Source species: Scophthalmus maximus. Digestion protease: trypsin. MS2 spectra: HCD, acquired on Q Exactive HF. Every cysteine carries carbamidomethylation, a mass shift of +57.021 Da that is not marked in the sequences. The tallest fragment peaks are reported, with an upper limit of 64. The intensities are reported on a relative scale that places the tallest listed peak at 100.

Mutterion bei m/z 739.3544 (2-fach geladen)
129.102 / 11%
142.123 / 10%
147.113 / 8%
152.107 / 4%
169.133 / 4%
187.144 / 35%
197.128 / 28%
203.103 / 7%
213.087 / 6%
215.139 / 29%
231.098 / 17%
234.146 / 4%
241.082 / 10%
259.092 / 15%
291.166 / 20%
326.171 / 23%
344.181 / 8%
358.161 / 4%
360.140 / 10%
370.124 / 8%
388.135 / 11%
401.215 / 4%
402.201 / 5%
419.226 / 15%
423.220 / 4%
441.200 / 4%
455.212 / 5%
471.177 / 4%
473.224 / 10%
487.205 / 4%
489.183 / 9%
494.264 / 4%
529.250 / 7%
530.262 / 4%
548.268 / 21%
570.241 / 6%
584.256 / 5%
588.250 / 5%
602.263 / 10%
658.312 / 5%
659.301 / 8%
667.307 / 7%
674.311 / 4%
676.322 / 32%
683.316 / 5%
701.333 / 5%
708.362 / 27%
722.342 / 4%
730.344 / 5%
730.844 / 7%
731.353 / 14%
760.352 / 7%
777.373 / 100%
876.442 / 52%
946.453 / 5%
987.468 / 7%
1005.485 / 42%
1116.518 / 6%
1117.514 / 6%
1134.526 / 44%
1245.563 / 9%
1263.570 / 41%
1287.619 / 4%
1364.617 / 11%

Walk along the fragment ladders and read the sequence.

Precursor m/z 739.3544, charge 2+, neutral mass 1476.694 Da.

y ladder (C-terminus first), start = water + proton (19.018):
y1 147.113: +128.095 = K
y2 234.146: +87.033 = S
y3 291.166: +57.020 = G
y4 419.226: +128.060 = Q
y5 548.268: +129.042 = E
y6 676.322: +128.054 = Q
y7 777.373: +101.051 = T
y8 876.442: +99.069 = V
y9 1005.485: +129.043 = E
y10 1134.526: +129.041 = E
y11 1263.570: +129.044 = E
y12 1364.617: +101.047 = T
End of the y ladder to MH+: 113.08 = L/I

Start at 1.007 (a proton) and follow the b series from the N-terminus:
b2 215.139: +214.132 = a gap that may be L/I + T (this step gives no order)
b3 344.181: +129.042 = E
b4 473.224: +129.043 = E
b5 602.263: +129.039 = E
b6 701.333: +99.070 = V

Matched peptide: LTEEEVTQEQGSK. Calculated mass: 1476.694 Da. The ladders do not distinguish L from I.

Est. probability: 99%
Assignments: 129.102 -> y1-H2O, 147.113 -> y1, 187.144 -> a2, 197.128 -> b2-H2O, 203.103 -> internal TE-CO, 213.087 -> internal TE-H2O, 215.139 -> b2, 231.098 -> internal TE, 234.146 -> y2, 241.082 -> internal EE-H2O, 259.092 -> internal EE, 291.166 -> y3, 326.171 -> b3-H2O, 344.181 -> b3, 358.161 -> internal EEV, 360.140 -> internal TEE, 370.124 -> internal EEE-H2O, 388.135 -> internal EEE, 401.215 -> y4-H2O, 402.201 -> y4-NH3, 419.226 -> y4, 455.212 -> b4-H2O, 473.224 -> b4, 487.205 -> internal EEEV, 489.183 -> internal TEEE, 530.262 -> y5-H2O, 548.268 -> y5, 584.256 -> b5-H2O, 602.263 -> b5, 658.312 -> y6-H2O, 659.301 -> y6-NH3, 676.322 -> y6, 701.333 -> b6, 730.344 -> precursor-H2O++, 730.844 -> precursor-NH3++, 760.352 -> y7-NH3, 777.373 -> y7, 876.442 -> y8, 987.468 -> y9-H2O, 1005.485 -> y9, 1116.518 -> y10-H2O, 1117.514 -> y10-H2O M+1, 1134.526 -> y10, 1245.563 -> y11-H2O, 1263.570 -> y11, 1364.617 -> y12